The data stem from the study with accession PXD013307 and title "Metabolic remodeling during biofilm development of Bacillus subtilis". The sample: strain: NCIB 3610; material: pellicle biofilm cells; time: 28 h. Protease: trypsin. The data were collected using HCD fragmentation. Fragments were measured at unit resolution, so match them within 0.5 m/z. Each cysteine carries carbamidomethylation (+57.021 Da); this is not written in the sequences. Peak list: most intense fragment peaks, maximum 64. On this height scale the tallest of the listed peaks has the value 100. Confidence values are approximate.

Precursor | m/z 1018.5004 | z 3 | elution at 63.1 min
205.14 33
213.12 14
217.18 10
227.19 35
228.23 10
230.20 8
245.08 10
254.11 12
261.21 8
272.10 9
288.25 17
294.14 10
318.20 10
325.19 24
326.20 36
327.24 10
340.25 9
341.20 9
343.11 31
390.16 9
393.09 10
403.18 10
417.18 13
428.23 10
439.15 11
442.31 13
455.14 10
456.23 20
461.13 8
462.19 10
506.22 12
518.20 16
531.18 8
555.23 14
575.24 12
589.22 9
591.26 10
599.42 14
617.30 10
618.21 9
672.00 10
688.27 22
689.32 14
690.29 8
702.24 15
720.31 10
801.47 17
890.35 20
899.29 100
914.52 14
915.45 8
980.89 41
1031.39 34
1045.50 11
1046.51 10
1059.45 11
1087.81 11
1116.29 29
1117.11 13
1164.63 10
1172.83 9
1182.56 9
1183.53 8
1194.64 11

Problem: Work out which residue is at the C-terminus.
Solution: Arginine, R.

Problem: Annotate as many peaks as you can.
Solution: 899.29 -> y15++ | 980.89 -> y16++ | 1031.39 -> y17++ | 205.14 -> b2 | 1116.29 -> y19++ | 688.27 -> y6 | 801.47 -> y7 | 288.25 -> y2 | 518.20 -> y4 | 914.52 -> y8 | 417.18 -> y3 | 1087.81 -> y18++ | 1045.50 -> y9 | 672.00 -> y11++ | 318.20 -> b3 | 617.30 -> y5 | 1164.63 -> y10-H2O | 1182.56 -> y10 | 1172.83 -> y20++ | 915.45 -> y8 iso1

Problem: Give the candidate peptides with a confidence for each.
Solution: GM[Oxidation]IGGYDLGLTYPELDCHMLIAVTELR
Est. probability: 99%